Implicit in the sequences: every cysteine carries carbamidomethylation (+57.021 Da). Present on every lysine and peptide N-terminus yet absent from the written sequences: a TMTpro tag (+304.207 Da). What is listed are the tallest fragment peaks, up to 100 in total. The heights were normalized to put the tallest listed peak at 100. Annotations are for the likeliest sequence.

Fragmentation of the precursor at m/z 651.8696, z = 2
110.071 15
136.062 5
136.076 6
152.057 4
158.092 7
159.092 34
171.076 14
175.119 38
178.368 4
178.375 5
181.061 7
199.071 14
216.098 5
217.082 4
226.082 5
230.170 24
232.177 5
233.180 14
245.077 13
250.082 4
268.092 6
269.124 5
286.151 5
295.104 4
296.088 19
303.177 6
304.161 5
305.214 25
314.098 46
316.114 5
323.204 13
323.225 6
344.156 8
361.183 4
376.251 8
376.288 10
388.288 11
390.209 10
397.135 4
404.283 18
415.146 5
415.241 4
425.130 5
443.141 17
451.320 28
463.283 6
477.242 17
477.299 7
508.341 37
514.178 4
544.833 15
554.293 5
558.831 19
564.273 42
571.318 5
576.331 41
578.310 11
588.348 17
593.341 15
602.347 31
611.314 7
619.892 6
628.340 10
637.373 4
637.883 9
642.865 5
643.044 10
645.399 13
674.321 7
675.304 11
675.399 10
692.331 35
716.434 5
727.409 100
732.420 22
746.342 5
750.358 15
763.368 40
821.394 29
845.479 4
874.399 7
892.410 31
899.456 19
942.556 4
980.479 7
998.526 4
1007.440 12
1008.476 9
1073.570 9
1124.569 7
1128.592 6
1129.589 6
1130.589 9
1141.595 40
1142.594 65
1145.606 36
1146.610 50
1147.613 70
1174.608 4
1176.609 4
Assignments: 175.119: y1; 304.161: y2; 361.183: y3; 571.318: y5; 628.340: y6; 727.409: y7; 899.456: y9; 404.283: b1; 576.331: b3; 675.399: b4; 732.420: b5; 942.556: b7; 158.092: y1-NH3; 286.151: y2-H2O; 344.156: y3-NH3; 554.293: y5-NH3; 611.314: y6-NH3; 376.288: a1; 642.865: precursor-H2O^2; 305.214: whole tag
Rank 1: VGDVGPLGER
Probability: 0.99
Explained intensity: 23% | Cleavages seen: 7 of 9 | Organism: Mus musculus | Neutral mass: 1301.725 Da | Order not fixed by the main ion series: G2-D3, P6-L7

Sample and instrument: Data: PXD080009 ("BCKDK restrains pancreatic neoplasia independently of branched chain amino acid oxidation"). The sample comes from Mus musculus. Recorded for this sample: material: pancreas tissue; extract: phosphopeptide enrichment (Fe-NTA). Cleaved with trypsin. Precursors were fragmented using HCD; instrument: Orbitrap Fusion Lumos.